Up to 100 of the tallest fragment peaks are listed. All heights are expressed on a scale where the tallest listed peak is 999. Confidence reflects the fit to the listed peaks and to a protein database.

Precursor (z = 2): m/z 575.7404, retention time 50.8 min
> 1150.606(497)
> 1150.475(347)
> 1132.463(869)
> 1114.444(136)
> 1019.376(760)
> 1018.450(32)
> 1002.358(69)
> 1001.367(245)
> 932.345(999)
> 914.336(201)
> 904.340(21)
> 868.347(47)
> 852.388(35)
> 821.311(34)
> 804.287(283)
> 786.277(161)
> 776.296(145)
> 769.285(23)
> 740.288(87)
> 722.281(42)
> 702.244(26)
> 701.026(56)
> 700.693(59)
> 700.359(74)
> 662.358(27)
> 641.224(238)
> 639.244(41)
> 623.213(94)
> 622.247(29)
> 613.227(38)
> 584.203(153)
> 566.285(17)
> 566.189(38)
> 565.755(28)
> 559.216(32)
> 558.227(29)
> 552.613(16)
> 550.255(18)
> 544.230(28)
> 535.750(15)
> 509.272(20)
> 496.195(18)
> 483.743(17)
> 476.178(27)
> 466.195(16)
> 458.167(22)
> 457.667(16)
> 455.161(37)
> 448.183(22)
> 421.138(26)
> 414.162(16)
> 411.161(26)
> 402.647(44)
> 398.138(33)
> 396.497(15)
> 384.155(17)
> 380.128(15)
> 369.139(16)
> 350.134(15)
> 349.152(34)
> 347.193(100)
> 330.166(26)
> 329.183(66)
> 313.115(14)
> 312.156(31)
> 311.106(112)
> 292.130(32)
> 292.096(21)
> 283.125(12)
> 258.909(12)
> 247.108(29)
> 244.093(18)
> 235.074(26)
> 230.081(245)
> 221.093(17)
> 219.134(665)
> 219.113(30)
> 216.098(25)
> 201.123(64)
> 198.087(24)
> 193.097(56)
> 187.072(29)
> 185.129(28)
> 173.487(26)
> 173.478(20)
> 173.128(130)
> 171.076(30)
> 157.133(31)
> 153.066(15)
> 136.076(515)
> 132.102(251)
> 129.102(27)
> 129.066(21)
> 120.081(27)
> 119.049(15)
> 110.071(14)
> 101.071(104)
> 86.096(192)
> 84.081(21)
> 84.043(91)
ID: YM(ox)SGEGYQSL 99%
Chemical formula: C49H71N11O19S
Monoisotopic mass: 1149.4648 Da
Share of listed intensity explained: 66%
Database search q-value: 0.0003
Protein match: Cyclin-K (CCNK, O75909)
Residues: 438-447
Organism: Homo sapiens
Measured neutral mass: 1149.466 Da
Marked peaks:
mz,ion
86.096,immonium L/I
101.071,immonium Q
132.102,y1+
136.076,immonium Y
187.072,internal-GE
193.097,internal-GY-CO
198.087,internal-QS-H2O
201.123,y2-H2O+
216.098,internal-QS
219.134,y2+
221.093,internal-GY
235.074,internal-M(ox)S
244.093,internal-GEG
247.108,b2-CH4SO+
292.096,internal-M(ox)SG
292.130,internal-YQ
311.106,b2+
329.183,y3-H2O+
330.166,y3-NH3+
347.193,y3+
349.152,internal-GYQ
350.134,internal-EGY
380.128,b3-H2O+
398.138,b3+
421.138,internal-M(ox)SGE
455.161,b4+
550.255,y5-NH3+
566.189,b5-H2O+
584.203,b5+
613.227,a6+
623.213,b6-H2O+
641.224,b6+
740.288,b7-CH4SO+
776.296,a7+
786.277,b7-H2O+
804.287,b7+
868.347,b8-CH4SO+
914.336,b8-H2O+
932.345,b8+
1001.367,b9-H2O+
1002.358,b9-NH3+
1019.376,b9+
1150.475,precursor+

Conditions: Sampled organism(s): Homo sapiens. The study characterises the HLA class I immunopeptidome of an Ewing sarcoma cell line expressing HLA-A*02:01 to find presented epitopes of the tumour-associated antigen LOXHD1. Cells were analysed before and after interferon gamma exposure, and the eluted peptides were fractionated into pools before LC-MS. Conditions of this sample: run type: fraction series; strain: SK-N-MC expressing HLA-A*02:01; material: cells; health: Ewing sarcoma; treatment: untreated; extract: HLA class I peptides (bb7.2 immunoprecipitation); fraction: 6. The workflow contained no protease digestion step. Instrument used: Orbitrap Fusion.